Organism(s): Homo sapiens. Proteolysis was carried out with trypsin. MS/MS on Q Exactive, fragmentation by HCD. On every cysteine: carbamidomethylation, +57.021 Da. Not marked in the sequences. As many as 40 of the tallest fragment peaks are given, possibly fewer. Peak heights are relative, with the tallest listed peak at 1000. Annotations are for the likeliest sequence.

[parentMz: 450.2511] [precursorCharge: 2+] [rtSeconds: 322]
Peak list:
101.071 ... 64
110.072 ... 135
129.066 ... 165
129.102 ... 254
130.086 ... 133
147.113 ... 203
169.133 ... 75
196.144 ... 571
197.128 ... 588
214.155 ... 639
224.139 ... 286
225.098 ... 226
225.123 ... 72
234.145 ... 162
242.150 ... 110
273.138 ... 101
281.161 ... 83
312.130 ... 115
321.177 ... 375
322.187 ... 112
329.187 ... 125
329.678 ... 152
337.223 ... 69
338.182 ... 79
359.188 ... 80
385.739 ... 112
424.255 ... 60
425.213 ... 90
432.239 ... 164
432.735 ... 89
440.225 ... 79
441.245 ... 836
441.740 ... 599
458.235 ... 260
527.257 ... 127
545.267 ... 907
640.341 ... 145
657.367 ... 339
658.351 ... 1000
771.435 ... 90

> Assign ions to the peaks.
147.113: y1+
234.145: y2+
321.177: y3+
458.235: y4+
545.267: y5+
273.138: y5++
658.351: y6+
329.678: y6++
771.435: y7+
242.150: b2+
129.102: y1-H2O+
130.086: y1-NH3+
440.225: y4-H2O+
527.257: y5-H2O+
640.341: y6-H2O+
224.139: b2-H2O+
225.123: b2-NH3+
337.223: b3-H2O+
424.255: b4-H2O+
281.161: b5-H2O++
101.071: a1+
214.155: a2+
441.245: p-H2O++
441.740: p-NH3++
225.098: internal SH
312.130: internal SHS
338.182: internal ISH
425.213: internal ISHS
110.072: imm H

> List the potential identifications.
QIISHSSK
Match probability: 99%